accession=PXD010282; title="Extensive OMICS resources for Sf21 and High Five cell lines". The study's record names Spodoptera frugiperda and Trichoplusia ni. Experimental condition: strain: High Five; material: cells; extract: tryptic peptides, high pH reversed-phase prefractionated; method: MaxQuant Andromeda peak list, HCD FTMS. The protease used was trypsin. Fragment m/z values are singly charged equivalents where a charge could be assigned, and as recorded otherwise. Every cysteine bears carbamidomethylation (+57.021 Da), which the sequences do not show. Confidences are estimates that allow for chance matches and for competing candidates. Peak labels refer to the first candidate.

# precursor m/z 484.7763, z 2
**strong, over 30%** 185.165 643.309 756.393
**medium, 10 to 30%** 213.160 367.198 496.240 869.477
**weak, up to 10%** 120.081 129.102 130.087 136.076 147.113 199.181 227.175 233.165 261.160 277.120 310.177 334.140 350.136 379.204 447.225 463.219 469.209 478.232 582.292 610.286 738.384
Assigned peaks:
120.081  imm F
129.102  y1-18
130.087  y1-17
136.076  imm Y
147.113  y1
185.165  a2
199.181  int II-28
213.160  b2
227.175  int II
233.165  int IF-28
261.160  int IF
277.120  int FE
310.177  y2
334.140  int FEG
350.136  int EGY
367.198  y3
447.225  int IFEG
478.232  y4-18
496.240  y4
643.309  y5
738.384  y6-18
756.393  y6
869.477  y7
Best candidate: VIIFEGYK
ID confidence: 0.99
Mods: none; Elemental formula: C48H73N9O12; Monoisotopic mass: 967.5379 Da; Mass error: +0.2 ppm; Backbone bonds with an ion: 7 of 7; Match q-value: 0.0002; Protein's organism: Trichoplusia ni; Order taken from the database: none